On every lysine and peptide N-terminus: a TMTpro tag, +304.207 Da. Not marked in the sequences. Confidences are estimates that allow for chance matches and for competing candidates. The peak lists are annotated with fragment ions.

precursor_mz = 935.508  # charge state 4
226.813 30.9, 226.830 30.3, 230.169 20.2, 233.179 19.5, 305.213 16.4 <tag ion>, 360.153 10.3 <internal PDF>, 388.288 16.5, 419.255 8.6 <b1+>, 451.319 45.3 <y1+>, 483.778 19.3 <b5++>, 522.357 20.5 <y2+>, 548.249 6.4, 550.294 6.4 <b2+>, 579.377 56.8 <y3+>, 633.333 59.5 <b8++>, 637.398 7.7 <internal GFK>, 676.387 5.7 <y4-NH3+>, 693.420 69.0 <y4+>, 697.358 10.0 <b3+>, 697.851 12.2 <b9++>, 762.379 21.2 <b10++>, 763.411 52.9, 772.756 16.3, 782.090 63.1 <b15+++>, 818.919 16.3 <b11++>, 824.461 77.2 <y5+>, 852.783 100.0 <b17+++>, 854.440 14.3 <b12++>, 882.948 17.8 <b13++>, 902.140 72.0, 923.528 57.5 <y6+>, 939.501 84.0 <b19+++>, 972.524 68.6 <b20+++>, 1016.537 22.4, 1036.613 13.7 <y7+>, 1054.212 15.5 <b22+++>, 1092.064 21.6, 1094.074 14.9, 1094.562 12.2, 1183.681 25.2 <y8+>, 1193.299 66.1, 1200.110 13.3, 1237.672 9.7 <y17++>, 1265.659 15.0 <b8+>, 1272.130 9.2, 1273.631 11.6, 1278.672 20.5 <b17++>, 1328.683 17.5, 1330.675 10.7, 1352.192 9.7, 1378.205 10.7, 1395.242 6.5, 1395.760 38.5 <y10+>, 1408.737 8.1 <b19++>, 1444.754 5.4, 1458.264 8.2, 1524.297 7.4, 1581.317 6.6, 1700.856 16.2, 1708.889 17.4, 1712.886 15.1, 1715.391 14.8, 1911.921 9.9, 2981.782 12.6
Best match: NMFIRPSDEELAGFKPDFIVMNGAK (confident)
PTMs: only the fixed ones
Monoisotopic mass: 3738.0095 Da
Observed mass: 3738.003 Da
Residues whose order the peaks leave open: I4-R5, P6-D8, F14-K15, P16-D17

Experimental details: Proteolytic enzyme: trypsin. Instrument of acquisition: Orbitrap Fusion Lumos.